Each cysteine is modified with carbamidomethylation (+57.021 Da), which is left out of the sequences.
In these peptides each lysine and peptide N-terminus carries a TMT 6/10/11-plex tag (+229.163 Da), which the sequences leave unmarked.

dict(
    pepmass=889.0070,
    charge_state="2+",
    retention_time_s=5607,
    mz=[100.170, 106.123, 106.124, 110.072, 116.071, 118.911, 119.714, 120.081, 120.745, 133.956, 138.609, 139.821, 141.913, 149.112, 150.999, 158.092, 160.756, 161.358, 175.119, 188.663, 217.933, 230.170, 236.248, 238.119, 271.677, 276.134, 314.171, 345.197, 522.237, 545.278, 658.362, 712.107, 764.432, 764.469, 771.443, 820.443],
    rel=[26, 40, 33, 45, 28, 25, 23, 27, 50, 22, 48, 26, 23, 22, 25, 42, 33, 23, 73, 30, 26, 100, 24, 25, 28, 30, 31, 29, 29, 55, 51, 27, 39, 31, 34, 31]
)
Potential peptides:
- DAELILSTAIFQAR: 90%
Modified residues: only the fixed ones
Chemical formula: C77[13C]4H134N19[15N]O24
Monoisotopic mass: 1775.9984 Da
Precursor error: +0.6 ppm
Bonds covered: 5 of 13
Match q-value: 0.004
Protein match: Mediator of RNA polymerase II transcription subunit 4 (MED4, Q9VS38)
Taxon: Drosophila melanogaster
Residues the ladder does not order: A2-E3, L6-A13
Annotated peaks:
- y1, 175.12
- b1, 345.20
- b3, 545.28
- b4, 658.36
- b5, 771.44
- y1-NH3, 158.09
- internal-AEL, 314.17
- F immonium, 120.08
- cleaved tag, 230.17

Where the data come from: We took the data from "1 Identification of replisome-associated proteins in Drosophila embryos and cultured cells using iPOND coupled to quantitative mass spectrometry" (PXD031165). The biological source of the sample is Drosophila melanogaster. Sample details: material: whole embryos; time: 3-5 h after egg laying (post-MZT); extract: iPOND streptavidin pull-down of EdU-labelled nascent chromatin; multiplexed conditions: EdU pulse and thymidine chase replicates. Enzyme used for proteolysis: trypsin. MS/MS fragmentation: HCD.